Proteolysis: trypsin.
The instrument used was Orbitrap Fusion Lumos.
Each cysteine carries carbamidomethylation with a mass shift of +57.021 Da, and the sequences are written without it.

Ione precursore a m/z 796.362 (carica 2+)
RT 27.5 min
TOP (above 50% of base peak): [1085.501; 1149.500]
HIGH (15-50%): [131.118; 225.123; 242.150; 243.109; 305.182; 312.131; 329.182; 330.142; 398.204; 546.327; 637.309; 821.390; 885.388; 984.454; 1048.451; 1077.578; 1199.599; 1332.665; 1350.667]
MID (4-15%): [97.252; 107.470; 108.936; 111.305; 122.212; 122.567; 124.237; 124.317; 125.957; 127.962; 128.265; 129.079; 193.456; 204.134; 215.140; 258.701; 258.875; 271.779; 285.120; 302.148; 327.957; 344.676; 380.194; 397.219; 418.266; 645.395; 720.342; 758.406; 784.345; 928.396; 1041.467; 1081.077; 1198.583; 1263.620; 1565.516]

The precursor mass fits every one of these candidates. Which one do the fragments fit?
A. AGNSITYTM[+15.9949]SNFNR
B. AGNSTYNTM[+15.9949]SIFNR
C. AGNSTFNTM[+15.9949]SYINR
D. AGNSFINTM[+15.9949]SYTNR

It's A: AGNSITYTM[+15.9949]SNFNR. Totals of matched b and y ions: 7 for A, 2 for B, 2 for C and 2 for D.

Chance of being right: 99%
Annotated peaks: 243.109 [b3]; 302.148 [a4]; 312.131 [b4-H2O]; 330.142 [b4]; 637.309 [y5]; 720.342 [y6-CH4SO]; 784.345 [y6]; 821.390 [y7-CH4SO]; 885.388 [y7]; 984.454 [y8-CH4SO]; 1048.451 [y8]; 1085.501 [y9-CH4SO]; 1149.500 [y9]; 1198.583 [y10-CH4SO]